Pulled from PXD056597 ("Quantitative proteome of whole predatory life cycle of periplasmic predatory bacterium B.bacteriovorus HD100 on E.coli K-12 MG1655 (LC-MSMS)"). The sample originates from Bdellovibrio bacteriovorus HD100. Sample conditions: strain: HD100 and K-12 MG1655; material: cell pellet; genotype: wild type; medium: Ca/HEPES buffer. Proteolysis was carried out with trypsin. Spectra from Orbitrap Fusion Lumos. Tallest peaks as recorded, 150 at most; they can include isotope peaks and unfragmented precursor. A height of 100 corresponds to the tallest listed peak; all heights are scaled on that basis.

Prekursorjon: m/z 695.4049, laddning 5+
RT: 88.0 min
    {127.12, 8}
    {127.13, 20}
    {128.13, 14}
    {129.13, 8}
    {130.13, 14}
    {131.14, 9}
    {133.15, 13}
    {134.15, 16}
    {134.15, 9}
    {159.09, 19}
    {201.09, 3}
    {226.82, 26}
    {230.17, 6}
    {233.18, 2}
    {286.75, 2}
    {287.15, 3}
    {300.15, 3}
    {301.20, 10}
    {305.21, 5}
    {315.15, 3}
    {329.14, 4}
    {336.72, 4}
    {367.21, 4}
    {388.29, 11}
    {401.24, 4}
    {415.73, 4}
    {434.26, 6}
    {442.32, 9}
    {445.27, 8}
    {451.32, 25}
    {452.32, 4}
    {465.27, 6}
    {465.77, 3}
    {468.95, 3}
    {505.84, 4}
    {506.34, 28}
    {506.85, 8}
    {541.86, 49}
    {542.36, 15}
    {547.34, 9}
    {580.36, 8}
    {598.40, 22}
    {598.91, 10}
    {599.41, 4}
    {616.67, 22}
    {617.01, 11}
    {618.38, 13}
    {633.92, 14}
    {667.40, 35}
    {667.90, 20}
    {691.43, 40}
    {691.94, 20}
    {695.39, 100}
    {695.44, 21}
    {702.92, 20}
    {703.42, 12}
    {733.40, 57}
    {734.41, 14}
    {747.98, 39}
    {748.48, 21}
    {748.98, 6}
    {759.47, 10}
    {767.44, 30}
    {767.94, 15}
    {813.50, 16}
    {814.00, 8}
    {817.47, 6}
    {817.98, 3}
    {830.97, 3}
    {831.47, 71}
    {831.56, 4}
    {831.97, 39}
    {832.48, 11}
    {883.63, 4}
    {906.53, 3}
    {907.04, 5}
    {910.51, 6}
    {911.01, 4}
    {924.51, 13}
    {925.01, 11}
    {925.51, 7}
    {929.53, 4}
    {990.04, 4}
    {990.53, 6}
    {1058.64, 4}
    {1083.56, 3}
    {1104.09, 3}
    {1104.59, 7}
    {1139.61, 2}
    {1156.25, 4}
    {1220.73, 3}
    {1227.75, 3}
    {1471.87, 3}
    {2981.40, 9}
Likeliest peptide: [TMTpro]-EIADPAK[TMTpro]AEQWMLDALAQK[TMTpro]K[TMTpro], 65%; alternatively [TMTpro]-EIADPAK[TMTpro]AEQWMIDALAQK[TMTpro]K[TMTpro], 35%
Mass alone cannot separate the I and L versions.
Fragment assignments, taking the likeliest candidate: 831.47 [b10²⁺], 733.40 [b4], 541.86 [y4²⁺], 691.43 [y7²⁺], 747.98 [y8²⁺], 831.97 [b10²⁺ iso1], 667.40 [b7²⁺], 767.44 [b9²⁺], 506.34 [y3²⁺], 451.32 [y1], 598.40 [y5²⁺], 748.48 [y8²⁺ iso1], 667.90 [b7²⁺ iso1], 702.92 [b8²⁺], 127.13 [reporter], 691.94 [y7²⁺ iso1], 159.09 [imm. W], 813.50 [y9²⁺], 134.15 [reporter], 767.94 [b9²⁺ iso1], 542.36 [y4²⁺ iso1], 633.92 [y6²⁺], 128.13 [reporter], 130.13 [reporter], 734.41 [b4 iso1], 924.51 [b11²⁺], 133.15 [reporter], 618.38 [b3], 703.42 [b8²⁺ iso1], 925.01 [b11²⁺ iso1], 832.48 [b10²⁺ iso2], 598.91 [y5²⁺ iso1], 442.32 [y2²⁺], 134.15 [reporter], 131.14 [reporter], 547.34 [b2], 127.12 [reporter], 506.85 [y3²⁺ iso1], 814.00 [y9²⁺ iso1], 129.13 [reporter], 1104.59 [b14²⁺ iso1], 925.51 [b11²⁺ iso2], 434.26 [b1], 748.98 [y8²⁺ iso2], 990.53 [b12²⁺ iso1], 907.04 [y10²⁺ iso1], 305.21 [whole tag], 329.14 [AEQ internal], 883.63 [y2], 599.41 [y5²⁺ iso2], 929.53 [PAK[TMTpro]AEQ internal], 452.32 [y1 iso1], 990.04 [b12²⁺], 906.53 [y10²⁺], 1104.09 [b14²⁺], 300.15 [IAD internal], 201.09 [AE internal], 287.15 [QW-CO internal], 315.15 [QW internal], 1139.61 [b15²⁺]